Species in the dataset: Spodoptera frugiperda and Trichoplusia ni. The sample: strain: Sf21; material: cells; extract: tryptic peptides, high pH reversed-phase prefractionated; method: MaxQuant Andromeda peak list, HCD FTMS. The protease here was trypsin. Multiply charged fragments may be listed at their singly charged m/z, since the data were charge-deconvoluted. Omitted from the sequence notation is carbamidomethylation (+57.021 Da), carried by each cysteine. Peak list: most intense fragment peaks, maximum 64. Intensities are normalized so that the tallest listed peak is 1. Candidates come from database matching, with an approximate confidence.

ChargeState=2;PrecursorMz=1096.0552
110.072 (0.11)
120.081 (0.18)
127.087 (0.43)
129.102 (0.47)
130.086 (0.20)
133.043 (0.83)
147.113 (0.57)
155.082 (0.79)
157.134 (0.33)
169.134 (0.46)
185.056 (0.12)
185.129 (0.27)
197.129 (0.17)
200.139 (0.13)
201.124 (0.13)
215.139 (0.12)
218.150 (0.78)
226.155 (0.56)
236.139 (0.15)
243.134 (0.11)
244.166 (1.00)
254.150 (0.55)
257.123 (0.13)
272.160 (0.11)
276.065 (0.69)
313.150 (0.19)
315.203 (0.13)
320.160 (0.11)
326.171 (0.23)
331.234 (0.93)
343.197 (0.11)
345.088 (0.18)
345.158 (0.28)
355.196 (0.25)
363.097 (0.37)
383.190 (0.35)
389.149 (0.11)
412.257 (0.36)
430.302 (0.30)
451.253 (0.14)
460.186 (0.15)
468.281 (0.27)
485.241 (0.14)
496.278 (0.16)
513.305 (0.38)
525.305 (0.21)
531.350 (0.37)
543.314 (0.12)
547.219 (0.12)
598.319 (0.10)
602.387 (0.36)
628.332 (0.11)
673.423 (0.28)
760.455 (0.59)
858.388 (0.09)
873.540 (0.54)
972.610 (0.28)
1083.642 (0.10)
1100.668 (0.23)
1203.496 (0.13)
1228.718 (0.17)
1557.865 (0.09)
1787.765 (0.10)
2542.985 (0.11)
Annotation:
  147.113 y1 +K
  218.150 y2 +A
  331.234 y3 +I
  430.302 y4 +V
  531.350 y5 +T
  602.387 y6 +A
  673.423 y7 +A
  760.455 y8 +S
  873.540 y9 +L
  972.610 y10 +V
  1100.668 y11 +Q
  1228.718 y12 +Q
  1557.865 y15 +SNQ
  185.129 b2 +AL
  345.158 b3 +C
  460.186 b4 +D
  547.219 b5 +S
  129.102 y1-H2O
  130.086 y1-NH3
  200.139 y2-H2O
  201.124 y2-NH3
  1083.642 y11-NH3
  157.134 a2
  254.150 LSA-H2O internal
  272.160 LSA internal
  343.197 LSAA internal
  345.088 CDS-H2O internal
  363.097 CDS internal
  389.149 LCD internal
  133.043 imm C(cam)
Interpretation: ALCDSSSNQQQVLSAATVIAK 99%
Elemental formula: C90H155N27O34S | Theoretical neutral mass: 2190.0950 Da | Share of listed intensity explained: 53% | Cleavages seen: 17 of 20 | Observed mass: 2190.096 Da | Residues whose order the peaks leave open: A1-L2, S7-Q9